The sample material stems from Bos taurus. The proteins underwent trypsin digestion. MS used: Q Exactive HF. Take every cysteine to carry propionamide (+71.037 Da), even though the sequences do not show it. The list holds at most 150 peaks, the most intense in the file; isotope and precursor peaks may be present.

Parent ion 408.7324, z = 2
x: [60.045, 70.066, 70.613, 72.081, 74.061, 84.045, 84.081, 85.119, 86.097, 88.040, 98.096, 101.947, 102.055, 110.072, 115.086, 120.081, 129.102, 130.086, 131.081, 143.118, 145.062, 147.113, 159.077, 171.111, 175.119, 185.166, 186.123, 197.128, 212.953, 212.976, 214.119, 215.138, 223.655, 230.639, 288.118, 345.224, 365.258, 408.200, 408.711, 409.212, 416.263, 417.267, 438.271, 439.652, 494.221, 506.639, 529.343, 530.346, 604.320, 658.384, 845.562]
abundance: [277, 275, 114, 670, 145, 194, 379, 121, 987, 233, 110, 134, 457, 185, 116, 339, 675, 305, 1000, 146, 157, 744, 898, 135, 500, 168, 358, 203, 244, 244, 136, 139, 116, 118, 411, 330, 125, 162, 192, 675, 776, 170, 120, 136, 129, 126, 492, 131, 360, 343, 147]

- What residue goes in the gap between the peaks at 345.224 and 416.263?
  Subtraction gives 71.039, which matches the residue mass of alanine (A) (71.037).

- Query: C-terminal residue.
  R, arginine.

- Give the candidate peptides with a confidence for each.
  SAEIAGIR (0.98)

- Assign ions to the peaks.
  131.081 -> a(2) | 86.097 -> imm. L/I | 159.077 -> b(2) | 416.263 -> y(4) | 175.119 -> y(1) | 529.343 -> y(5) | 102.055 -> imm. E | 288.118 -> b(3) | 658.384 -> y(6) | 345.224 -> y(3) | 60.045 -> a(1) | 84.045 -> imm. E-H2O | 417.267 -> y(4) isotope | 143.118 -> int(GI-CO) | 171.111 -> int(GI) | 530.346 -> y(5) isotope

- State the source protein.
  Molybdopterin synthase sulfur carrier subunit (MOCS2, A0AAF7A994), residues 10 to 17.